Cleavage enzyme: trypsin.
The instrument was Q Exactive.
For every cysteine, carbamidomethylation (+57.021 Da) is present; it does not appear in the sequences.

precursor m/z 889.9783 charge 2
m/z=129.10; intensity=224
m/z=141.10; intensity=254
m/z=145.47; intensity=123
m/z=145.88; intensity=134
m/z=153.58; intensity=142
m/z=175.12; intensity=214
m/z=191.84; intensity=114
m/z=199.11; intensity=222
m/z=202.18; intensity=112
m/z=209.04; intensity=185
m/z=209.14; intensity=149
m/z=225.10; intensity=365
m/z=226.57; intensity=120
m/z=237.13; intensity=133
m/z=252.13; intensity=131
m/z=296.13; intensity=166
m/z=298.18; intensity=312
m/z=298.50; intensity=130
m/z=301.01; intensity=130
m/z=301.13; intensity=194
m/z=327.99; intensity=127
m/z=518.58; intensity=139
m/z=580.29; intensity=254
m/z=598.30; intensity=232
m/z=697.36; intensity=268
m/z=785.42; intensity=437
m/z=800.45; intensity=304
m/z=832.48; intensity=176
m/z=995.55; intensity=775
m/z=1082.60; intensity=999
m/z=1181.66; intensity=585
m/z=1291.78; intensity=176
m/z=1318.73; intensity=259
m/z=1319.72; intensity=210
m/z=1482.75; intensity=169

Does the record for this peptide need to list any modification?
None.

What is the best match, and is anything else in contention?
1. TPVYHVSPLPPGPYVR (99%)

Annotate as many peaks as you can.
175.12 is y1 | 199.11 is b2 | 209.14 is HV-CO internal | 237.13 is HV internal | 252.13 is PPG internal | 298.18 is b3 | 301.13 is YH internal | 580.29 is b5-H2O | 598.30 is b5 | 697.36 is b6 | 785.42 is y7 | 995.55 is y9 | 1082.60 is y10 | 1181.66 is y11 | 1318.73 is y12

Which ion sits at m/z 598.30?
That's b5 at m/z 598.30, in other words the first 5 residues (TPVYH), charge 1+.

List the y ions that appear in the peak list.
y1, y7, y9, y10, y11 and y12.

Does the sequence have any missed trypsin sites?
No missed cleavages.